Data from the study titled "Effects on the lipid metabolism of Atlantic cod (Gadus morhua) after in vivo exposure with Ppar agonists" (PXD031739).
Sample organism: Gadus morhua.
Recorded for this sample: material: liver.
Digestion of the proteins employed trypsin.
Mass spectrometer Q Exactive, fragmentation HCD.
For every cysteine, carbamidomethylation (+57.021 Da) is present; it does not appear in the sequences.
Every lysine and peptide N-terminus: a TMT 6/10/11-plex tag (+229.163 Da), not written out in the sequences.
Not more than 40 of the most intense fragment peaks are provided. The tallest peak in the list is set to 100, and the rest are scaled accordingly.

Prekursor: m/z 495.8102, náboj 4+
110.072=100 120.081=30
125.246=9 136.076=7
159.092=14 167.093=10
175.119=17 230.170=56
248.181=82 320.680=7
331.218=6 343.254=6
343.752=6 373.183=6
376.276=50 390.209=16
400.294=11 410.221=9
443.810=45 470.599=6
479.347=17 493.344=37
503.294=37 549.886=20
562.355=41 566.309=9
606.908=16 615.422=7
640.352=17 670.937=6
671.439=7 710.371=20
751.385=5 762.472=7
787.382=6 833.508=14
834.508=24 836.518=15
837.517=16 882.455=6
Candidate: KVLSVLNQHLNTR, 99%
Elemental formula: C82[13C]8H156N24[15N]2O23 | Theoretical neutral mass: 1979.2046 Da | Intensity explained: 51% | Bond coverage: 10 of 12 | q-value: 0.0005 | Precursor neutral mass: 1979.212 Da | Residues the ladder does not order: K1-V2, N11-T12
Explained peaks: 110.072 [immonium H] | 230.170 [intact tag] | 443.810 [b(4)++] | 503.294 [y(4)+] | 493.344 [b(5)++] | 549.886 [b(6)++] | 640.352 [y(5)+] | 175.119 [y(1)+] | 390.209 [y(3)+] | 606.908 [b(7)++] | 400.294 [b(3)++] | 671.439 [b(8)++ isotope] | 320.680 [y(5)++] | 670.937 [b(8)++] | 343.752 [b(2)++] | 373.183 [y(3)-NH3+] | 882.455 [y(7)+] | 751.385 [y(6)-NH3+]